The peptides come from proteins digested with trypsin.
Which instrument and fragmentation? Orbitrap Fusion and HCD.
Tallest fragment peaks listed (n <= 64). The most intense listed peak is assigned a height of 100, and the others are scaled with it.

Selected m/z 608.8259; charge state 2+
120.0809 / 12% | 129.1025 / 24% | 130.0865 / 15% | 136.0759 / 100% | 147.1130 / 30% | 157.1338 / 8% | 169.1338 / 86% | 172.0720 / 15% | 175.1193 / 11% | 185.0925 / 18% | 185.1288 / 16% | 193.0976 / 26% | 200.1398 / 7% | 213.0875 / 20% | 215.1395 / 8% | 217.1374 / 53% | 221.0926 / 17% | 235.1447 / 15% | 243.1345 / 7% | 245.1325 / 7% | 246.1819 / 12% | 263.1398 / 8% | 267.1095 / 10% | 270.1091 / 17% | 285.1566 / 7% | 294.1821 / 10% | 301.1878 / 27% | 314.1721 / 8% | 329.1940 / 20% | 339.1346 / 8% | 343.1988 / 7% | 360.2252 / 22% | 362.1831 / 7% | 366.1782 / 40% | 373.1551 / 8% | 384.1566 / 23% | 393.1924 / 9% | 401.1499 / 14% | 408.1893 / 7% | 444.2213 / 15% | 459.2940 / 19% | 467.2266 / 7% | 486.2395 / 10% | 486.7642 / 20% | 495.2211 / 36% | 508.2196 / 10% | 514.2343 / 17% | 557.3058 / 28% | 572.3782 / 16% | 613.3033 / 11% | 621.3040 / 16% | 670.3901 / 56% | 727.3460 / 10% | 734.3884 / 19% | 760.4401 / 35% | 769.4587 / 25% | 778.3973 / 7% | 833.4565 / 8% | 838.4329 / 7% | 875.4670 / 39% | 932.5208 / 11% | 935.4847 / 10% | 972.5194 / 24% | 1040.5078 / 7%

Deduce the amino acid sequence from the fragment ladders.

The 2+ precursor ion, m/z 608.8259, has neutral mass 1215.637 Da.

Series: y; read from: C-terminus; start: water plus a proton (19.018):
y1 147.1130: +128.0952 = K
y2 246.1819: +99.0689 = V
y3 360.2252: +114.0433 = N
y4 459.2940: +99.0688 = V
y5 572.3782: +113.0842 = L/I
y7 760.4401: +188.0619 = a gap consistent with G + M, or S + T
y8 875.4670: +115.0269 = D
y9 972.5194: +97.0524 = P
Final y -> MH+: 244.13 = a gap consistent with F + P, or L/I + M

b series from the N-terminal end, starting value H+ (1.007):
b2 245.1325: +244.1252 = a gap consistent with F + P, or L/I + M
b? 514.2343: +269.1018 = a gap of unknown composition

Between the cleavages of b 514.2343 and y 760.4401, by the precursor mass: 57.02 = G
Between the cleavages of b 514.2343 and y 572.3782, by the precursor mass: 131.04 = M

What the steps support is <244.1252>PDGMLVNVK; they leave the rest open. I and L are not distinguished.

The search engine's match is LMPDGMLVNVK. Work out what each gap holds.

244.1252 = LM (calculated 244.125)
Peptide mass: 1215.636 Da (calculated).

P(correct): 99%
Fragment matches: y1-H2O at 129.1025, y1-NH3 at 130.0865, y1 at 147.1130, a2 at 217.1374, b2 at 245.1325, y2 at 246.1819, internal PDG at 270.1091, y3-NH3 at 343.1988, y3 at 360.2252, internal MPDG at 401.1499, y4 at 459.2940, a5 at 486.2395, y9++ at 486.7642, b5 at 514.2343, y5 at 572.3782, internal PDGMLV at 613.3033, y7 at 760.4401, y8 at 875.4670, y9 at 972.5194